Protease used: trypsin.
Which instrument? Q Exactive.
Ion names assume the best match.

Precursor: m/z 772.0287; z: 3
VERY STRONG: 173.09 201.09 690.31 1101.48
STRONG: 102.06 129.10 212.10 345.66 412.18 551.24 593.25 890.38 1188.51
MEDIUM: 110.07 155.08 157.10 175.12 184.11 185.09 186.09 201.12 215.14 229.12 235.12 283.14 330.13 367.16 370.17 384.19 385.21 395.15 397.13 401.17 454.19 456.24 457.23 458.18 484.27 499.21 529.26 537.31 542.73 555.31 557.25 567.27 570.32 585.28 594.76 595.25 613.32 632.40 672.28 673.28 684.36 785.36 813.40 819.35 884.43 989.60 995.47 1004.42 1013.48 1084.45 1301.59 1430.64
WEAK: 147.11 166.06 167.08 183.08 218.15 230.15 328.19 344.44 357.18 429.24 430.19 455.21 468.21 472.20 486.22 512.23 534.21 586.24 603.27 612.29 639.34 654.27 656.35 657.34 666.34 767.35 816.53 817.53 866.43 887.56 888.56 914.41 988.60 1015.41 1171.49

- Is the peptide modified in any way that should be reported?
  Yes. On the peptide: cysteinylation on C20.

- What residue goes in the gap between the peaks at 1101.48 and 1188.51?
  The observed gap, 87.03, agrees with the residue mass of serine (S), 87.03.

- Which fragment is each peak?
  * 175.12 = y1 +R
* 397.13 = y2 +C[Cysteinyl]
* 593.25 = y4 +PV
* 690.31 = y5 +P
* 345.66 = y5^2+
* 819.35 = y6 +E
* 890.38 = y7 +A
* 1004.42 = y8 +N
* 1101.48 = y9 +P
* 551.24 = y9^2+
* 1188.51 = y10 +S
* 594.76 = y10^2+
* 1301.59 = y11 +I
* 1430.64 = y12 +E
* 201.09 = b2 +AE
* 330.13 = b3 +E
* 401.17 = b4 +A
* 458.18 = b5 +G
* 557.25 = b6 +V
* 672.28 = b7 +D
* 785.36 = b8 +L
* 884.43 = b9 +V
* 1013.48 = b10 +E
* 673.28 = y5-NH3
* 1084.45 = y9-NH3
* 542.73 = y9-NH3^2+
* 1171.49 = y10-NH3
* 586.24 = y10-NH3^2+
* 183.08 = b2-H2O
* 654.27 = b7-H2O
* 767.35 = b8-H2O
* 866.43 = b9-H2O
* 995.47 = b10-H2O
* 173.09 = a2
* 430.19 = a5
* 529.26 = a6
* 129.10 = internal GV-CO
* 157.10 = internal GV
* 167.08 = internal SP-H2O
* 184.11 = internal PN-CO
* 185.09 = internal SP
* 186.09 = internal NA
* 201.12 = internal IS
* 212.10 = internal PN
* 229.12 = internal DL
* 283.14 = internal PNA
* 328.19 = internal VDL
* 357.18 = internal EAGV
* 370.17 = internal SPNA
* 385.21 = internal GVDL
* 412.18 = internal PNAE
* 457.23 = internal DLVE
* 102.06 = Imm-E

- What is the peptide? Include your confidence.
  AEEAGVDLVEISPNAEPPVC[Cysteinyl]R [good, 90%]